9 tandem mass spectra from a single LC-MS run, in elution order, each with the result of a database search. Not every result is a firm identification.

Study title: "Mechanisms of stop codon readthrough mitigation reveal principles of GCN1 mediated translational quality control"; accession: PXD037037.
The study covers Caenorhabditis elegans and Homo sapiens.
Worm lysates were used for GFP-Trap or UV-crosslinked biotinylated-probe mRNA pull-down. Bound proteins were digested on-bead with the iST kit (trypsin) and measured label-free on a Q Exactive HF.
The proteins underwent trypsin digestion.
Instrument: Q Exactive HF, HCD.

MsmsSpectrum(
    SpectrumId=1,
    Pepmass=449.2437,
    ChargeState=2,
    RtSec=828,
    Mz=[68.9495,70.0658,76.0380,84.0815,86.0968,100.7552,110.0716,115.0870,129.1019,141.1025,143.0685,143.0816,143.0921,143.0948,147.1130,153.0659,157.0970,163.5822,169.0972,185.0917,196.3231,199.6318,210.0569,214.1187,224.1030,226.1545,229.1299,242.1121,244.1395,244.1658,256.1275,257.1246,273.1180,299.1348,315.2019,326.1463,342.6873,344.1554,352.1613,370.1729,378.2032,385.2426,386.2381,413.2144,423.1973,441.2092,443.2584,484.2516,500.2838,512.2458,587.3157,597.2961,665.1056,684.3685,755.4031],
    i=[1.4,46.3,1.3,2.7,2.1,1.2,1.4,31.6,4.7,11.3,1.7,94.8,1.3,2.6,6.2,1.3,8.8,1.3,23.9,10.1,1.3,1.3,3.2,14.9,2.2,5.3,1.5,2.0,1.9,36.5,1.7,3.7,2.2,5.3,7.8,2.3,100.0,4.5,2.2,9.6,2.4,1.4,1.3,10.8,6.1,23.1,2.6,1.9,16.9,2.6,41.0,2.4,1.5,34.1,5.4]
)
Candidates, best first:
#1 AAAPSGGAAPK: firm, 99%
Modified residues: none
Formula: C38H64N12O13
Share of listed intensity explained: 91%
Neutral mass: 896.473 Da
Stretches of unproven order: none
Matched peaks: 70.0658 [imm P] | 84.0815 [imm K-17] | 115.0870 [a2] | 129.1019 [y1-18] | 141.1025 [internal AP-28] | 143.0816 [b2] | 147.1130 [y1] | 157.0970 [internal PS-28] | 169.0972 [internal AP] | 185.0917 [internal PS] | 214.1187 [b3] | 224.1030 [internal PSG-18] | 226.1545 [y2-18] | 242.1121 [internal PSG] | 244.1658 [y2] | 256.1275 [internal APS] | 257.1246 [internal GGAA] | 273.1180 [internal SGGA] | 299.1348 [internal PSGG] | 315.2019 [y3] | 342.6873 [y8(2+)] | 370.1729 [internal PSGGA] | 378.2032 [y9(2+)] | 386.2381 [y4] | 441.2092 [internal PSGGAA] | 443.2584 [y5] | 484.2516 [a7] | 500.2838 [y6] | 512.2458 [b7] | 587.3157 [y7] | 684.3685 [y8] | 755.4031 [y9]

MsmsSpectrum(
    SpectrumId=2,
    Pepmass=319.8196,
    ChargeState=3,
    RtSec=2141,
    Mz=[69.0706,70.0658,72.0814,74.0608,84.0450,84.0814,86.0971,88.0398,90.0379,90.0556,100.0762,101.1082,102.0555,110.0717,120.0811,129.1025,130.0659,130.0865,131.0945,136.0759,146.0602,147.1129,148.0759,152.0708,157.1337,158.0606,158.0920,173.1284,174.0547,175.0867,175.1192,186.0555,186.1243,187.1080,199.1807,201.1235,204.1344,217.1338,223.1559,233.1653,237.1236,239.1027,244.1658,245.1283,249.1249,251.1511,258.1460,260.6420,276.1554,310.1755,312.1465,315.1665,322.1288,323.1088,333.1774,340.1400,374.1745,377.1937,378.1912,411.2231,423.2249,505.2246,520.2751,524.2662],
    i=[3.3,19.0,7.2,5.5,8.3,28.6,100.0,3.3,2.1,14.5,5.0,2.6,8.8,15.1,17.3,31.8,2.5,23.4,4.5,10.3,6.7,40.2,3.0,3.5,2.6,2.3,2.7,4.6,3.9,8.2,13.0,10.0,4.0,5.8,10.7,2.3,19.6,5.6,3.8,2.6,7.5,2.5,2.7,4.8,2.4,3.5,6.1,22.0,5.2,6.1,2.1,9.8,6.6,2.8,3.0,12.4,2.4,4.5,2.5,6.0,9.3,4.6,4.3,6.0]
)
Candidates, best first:
#1 W[Oxidation]HIGDEGK: fair, 75%
Neutral mass: 956.437 Da
Matched peaks: 74.0608 [y1(2+)] | 84.0450 [imm E-18] | 84.0814 [imm K-17] | 86.0971 [imm L/I] | 88.0398 [imm D] | 101.1082 [imm K] | 102.0555 [imm E] | 110.0717 [imm H] | 129.1025 [y1-18] | 130.0865 [y1-17] | 147.1129 [y1] | 175.0867 [a1] | 186.1243 [y2-18] | 187.1080 [y2-17] | 204.1344 [y2] | 223.1559 [internal HI-28] | 251.1511 [internal HI] | 312.1465 [a2] | 315.1665 [y3-18] | 322.1288 [b2-18] | 333.1774 [y3] | 340.1400 [b2] | 378.1912 [y7(2+)] | 505.2246 [y5]

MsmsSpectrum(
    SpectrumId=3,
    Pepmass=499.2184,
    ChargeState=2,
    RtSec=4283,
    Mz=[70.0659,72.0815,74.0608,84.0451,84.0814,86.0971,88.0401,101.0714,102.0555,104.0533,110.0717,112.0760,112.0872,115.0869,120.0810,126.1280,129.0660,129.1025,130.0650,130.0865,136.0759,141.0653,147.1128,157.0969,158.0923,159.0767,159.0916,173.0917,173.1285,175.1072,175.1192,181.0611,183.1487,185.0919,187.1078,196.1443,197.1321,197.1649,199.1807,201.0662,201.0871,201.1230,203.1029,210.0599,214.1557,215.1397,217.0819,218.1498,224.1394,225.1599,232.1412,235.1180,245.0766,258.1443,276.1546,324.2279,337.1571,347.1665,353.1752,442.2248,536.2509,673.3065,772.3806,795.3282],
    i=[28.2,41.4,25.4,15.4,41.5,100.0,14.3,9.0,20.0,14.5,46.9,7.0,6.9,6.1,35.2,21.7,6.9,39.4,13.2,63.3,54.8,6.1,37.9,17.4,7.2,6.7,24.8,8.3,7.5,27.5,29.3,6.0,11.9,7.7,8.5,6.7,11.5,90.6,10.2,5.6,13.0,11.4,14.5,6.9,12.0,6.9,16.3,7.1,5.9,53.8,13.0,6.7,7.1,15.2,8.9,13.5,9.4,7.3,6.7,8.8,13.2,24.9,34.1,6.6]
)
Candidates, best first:
#1 TTWDW[Dioxidation]EK: tentative, 45%
#2 TTW[Dioxidation]DWEK: tentative, 40%
Neutral mass: 996.422 Da
Matched peaks (best match): 74.0608 [a1] | 84.0451 [imm E-18] | 84.0814 [imm K-17] | 88.0401 [imm D] | 102.0555 [imm E] | 129.1025 [y1-18] | 130.0865 [y1-17] | 147.1128 [y1] | 159.0916 [imm W] | 175.1072 [a2] | 185.0919 [b2-18] | 203.1029 [b2] | 258.1443 [y2-18] | 276.1546 [y2] | 795.3282 [y5]

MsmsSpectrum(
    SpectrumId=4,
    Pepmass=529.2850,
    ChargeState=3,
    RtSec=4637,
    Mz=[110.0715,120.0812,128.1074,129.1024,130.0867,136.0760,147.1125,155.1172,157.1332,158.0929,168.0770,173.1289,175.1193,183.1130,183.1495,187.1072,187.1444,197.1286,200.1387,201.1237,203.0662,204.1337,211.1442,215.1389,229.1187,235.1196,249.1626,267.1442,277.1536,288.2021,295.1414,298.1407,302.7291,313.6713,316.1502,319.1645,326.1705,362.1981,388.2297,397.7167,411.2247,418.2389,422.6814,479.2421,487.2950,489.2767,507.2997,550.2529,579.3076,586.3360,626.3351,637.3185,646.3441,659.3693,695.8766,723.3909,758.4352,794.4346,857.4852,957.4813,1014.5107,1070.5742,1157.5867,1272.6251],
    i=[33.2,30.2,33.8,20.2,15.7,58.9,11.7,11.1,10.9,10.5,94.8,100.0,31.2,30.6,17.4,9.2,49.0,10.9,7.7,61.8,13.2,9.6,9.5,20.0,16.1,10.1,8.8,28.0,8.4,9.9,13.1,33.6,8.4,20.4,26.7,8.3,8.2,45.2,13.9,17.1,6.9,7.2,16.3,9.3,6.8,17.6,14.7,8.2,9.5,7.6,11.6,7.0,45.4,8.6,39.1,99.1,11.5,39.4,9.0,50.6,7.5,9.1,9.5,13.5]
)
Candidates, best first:
#1 VTLDSLYAPHAGK[Carboxymethyl]R: fair, 75%
Neutral mass: 1584.833 Da
Matched peaks: 110.0715 [imm H] | 136.0760 [imm Y] | 158.0929 [y1-17] | 173.1289 [a2] | 175.1193 [y1] | 183.1130 [b2-18] | 187.1444 [internal TL-28] | 197.1286 [internal TL-18] | 201.1237 [b2] | 203.0662 [internal DS] | 215.1389 [internal TL] | 229.1187 [internal LD] | 235.1196 [internal PH] | 277.1536 [internal LY] | 298.1407 [internal LDS-18] | 313.6713 [y5(2+)] | 316.1502 [internal LDS] | 362.1981 [y6(2+)] | 397.7167 [y7(2+)] | 411.2247 [b4-18] | 418.2389 [y3] | 479.2421 [y8(2+)] | 489.2767 [y4] | 579.3076 [y10(2+)] | 626.3351 [y5] | 723.3909 [y6] | 794.4346 [y7] | 957.4813 [y8] | 1070.5742 [y9] | 1157.5867 [y10] | 1272.6251 [y11]

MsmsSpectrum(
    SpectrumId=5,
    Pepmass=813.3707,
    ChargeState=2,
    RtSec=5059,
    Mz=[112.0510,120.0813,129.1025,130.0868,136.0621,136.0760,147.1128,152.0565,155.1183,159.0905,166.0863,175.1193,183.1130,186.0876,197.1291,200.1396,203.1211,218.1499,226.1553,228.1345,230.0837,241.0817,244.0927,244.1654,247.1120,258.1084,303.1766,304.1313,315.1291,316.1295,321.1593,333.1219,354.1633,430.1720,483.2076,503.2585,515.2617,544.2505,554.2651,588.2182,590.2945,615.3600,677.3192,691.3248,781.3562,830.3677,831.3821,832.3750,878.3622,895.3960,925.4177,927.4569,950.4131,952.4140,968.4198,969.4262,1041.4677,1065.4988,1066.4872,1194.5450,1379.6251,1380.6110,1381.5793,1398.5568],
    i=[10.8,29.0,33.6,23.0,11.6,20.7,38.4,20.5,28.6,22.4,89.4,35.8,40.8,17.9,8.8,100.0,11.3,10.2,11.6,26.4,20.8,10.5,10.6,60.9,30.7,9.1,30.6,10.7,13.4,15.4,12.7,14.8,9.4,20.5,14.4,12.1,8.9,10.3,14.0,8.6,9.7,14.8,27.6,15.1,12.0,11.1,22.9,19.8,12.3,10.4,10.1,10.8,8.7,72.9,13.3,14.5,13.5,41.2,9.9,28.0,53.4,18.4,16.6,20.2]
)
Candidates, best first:
#1 VM[Oxidation]GQELGW[Dioxidation]SSAEQR: good, 90%
Modified residues: oxidation on M2 and dioxidation on W8
Formula: C66H104N20O26S
Share of listed intensity explained: 33%
Neutral mass: 1624.727 Da
Stretches of unproven order: V1-M2, A11-E12
Matched peaks: 159.0905 [imm W] | 175.1193 [y1] | 183.1130 [b2-64] | 247.1120 [b2] | 303.1766 [y2] | 304.1313 [b3] | 315.1291 [internal GQE] | 333.1219 [internal M[Oxidation]GQ] | 503.2585 [y4] | 590.2945 [y5] | 677.3192 [y6] | 878.3622 [y7-17] | 895.3960 [y7] | 952.4140 [y8] | 1065.4988 [y9] | 1194.5450 [y10] | 1379.6251 [y12]

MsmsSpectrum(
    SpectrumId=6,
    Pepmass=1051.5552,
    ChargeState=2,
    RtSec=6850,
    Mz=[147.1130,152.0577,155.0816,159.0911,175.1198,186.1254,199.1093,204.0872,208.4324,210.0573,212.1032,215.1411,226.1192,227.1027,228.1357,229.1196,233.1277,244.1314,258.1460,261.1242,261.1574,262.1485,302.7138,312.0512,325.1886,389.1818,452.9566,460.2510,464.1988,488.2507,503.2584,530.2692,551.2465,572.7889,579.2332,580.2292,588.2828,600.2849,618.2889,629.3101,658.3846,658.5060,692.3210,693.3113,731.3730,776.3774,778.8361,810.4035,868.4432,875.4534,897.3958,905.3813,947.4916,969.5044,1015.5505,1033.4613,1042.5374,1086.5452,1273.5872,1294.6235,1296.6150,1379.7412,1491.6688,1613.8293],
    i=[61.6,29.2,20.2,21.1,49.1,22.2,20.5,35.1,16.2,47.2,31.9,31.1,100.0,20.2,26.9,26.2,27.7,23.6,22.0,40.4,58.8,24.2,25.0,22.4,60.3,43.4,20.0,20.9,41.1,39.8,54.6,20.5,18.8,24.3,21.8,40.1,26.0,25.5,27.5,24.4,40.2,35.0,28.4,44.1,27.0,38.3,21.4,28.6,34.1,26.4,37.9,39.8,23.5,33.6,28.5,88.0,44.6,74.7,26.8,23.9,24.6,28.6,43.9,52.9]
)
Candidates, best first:
#1 YPQVYAN[Deamidated]HLGIIIDNQNK selected as M+1: fair, 70%
#2 YPQVYANHLGIIIDNQNK selected as M+2: speculative, 20%
Neutral mass: 2101.096 Da (M+1 peak)
Matched peaks (best match): 147.1130 [y1] | 233.1277 [a2] | 244.1314 [y2-17] | 261.1242 [b2] | 261.1574 [y2] | 325.1886 [internal PQV] | 389.1818 [b3] | 488.2507 [b4] | 503.2584 [y4] | 600.2849 [y5-18] | 618.2889 [y5] | 629.3101 [b11(2+)] | 731.3730 [y6] | 969.5044 [y17(2+)] | 1042.5374 [parent-17(2+)] | 1379.7412 [y12] | 1613.8293 [y14]

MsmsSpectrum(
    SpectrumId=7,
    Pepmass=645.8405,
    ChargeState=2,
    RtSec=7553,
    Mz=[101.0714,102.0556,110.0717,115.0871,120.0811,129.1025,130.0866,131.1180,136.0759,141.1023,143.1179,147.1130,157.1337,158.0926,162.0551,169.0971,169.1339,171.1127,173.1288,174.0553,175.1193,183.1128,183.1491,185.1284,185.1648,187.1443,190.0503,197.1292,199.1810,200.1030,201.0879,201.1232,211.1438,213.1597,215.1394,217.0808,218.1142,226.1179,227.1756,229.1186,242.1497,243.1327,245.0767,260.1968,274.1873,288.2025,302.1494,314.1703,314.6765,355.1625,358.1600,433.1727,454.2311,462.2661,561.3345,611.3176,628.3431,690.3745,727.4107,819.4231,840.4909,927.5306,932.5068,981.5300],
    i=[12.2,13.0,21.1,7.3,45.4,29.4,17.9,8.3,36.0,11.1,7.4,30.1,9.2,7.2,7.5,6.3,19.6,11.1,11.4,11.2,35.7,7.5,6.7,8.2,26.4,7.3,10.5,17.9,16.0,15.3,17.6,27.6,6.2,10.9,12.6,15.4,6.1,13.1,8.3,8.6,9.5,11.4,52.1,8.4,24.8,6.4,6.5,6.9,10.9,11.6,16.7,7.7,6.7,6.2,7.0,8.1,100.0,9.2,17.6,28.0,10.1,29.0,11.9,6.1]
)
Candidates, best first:
#1 DELIEEVSSLR selected as M+1: good, 90%
Modified residues: none
Formula: C54H92N14O22
Share of listed intensity explained: 21%
Neutral mass: 1289.666 Da (M+1 peak)
Stretches of unproven order: D1-E2
Matched peaks: 102.0556 [imm E] | 158.0926 [y1-17] | 175.1193 [y1] | 217.0808 [a2] | 245.0767 [b2] | 288.2025 [y2] | 358.1600 [b3] | 462.2661 [y4] | 561.3345 [y5] | 690.3745 [y6] | 819.4231 [y7] | 932.5068 [y8]

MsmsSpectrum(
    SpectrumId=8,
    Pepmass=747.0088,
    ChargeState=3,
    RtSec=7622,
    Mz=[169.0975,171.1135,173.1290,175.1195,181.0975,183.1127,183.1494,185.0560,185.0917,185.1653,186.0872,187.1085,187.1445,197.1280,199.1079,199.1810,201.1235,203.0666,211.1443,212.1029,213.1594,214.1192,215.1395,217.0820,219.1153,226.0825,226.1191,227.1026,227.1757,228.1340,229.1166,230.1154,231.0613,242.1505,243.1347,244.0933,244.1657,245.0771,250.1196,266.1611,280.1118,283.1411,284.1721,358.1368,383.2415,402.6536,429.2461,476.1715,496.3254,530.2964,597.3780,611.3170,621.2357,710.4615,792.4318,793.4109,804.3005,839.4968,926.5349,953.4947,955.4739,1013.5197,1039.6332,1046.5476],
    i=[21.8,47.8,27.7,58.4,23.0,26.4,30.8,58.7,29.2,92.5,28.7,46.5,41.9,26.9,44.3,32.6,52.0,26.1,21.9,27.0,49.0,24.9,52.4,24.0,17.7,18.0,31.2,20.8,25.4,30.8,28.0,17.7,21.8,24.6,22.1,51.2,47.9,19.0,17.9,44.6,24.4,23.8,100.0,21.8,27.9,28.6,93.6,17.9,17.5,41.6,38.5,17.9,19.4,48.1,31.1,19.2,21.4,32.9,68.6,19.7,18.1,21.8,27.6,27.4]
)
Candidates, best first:
#1 DDPTC[Carbamidomethyl]FDNSM[Oxidation]LSELTLVHK selected as M+1: good, 85%
#2 DDP[Oxidation]TC[Carbamidomethyl]FDNSMLSELTLVHK selected as M+1: speculative, 10%
Modified residues: carbamidomethylation on C5 and oxidation on M10
Formula: C94H148N24O35S2
Share of listed intensity explained: 21%
Neutral mass: 2238.005 Da (M+1 peak)
Stretches of unproven order: P3-M10, H18-K19
Matched peaks (best match): 203.0666 [a2] | 231.0613 [b2] | 266.1611 [y2-18] | 284.1721 [y2] | 383.2415 [y3] | 496.3254 [y4] | 597.3780 [y5] | 710.4615 [y6] | 839.4968 [y7] | 926.5349 [y8] | 1039.6332 [y9]

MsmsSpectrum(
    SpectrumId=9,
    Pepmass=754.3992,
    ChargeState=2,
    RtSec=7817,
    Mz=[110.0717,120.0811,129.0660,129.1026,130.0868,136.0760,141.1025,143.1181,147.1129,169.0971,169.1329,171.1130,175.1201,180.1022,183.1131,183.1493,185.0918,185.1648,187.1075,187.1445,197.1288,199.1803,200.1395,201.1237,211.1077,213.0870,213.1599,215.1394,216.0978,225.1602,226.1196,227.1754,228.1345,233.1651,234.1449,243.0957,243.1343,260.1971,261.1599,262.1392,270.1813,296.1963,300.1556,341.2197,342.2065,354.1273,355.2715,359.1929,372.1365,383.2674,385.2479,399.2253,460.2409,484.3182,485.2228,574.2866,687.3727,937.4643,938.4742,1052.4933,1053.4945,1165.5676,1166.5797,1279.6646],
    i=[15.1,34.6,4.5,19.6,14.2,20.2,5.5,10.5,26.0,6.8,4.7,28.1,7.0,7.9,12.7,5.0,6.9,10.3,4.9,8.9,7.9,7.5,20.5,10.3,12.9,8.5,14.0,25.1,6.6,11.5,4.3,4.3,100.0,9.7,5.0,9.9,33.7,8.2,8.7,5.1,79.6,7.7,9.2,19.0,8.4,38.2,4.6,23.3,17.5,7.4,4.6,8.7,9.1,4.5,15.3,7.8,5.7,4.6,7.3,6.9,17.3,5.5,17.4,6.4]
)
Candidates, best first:
#1 INILDSYLNTPDK selected as M+2: firm, 99%
Modified residues: none
Formula: C67H108N16O23
Share of listed intensity explained: 38%
Neutral mass: 1506.784 Da (M+2 peak)
Stretches of unproven order: I1-N2, S6-Y7
Matched peaks: 129.1026 [y1-18] | 130.0868 [y1-17] | 136.0760 [imm Y] | 147.1129 [y1] | 200.1395 [a2] | 211.1077 [b2-17] | 228.1345 [b2] | 262.1392 [y2] | 341.2197 [b3] | 359.1929 [y3] | 460.2409 [y4] | 574.2866 [y5] | 687.3727 [y6] | 937.4643 [y8] | 938.4742 [y8+i] | 1052.4933 [y9] | 1053.4945 [y9+i] | 1165.5676 [y10] | 1166.5797 [y10+i]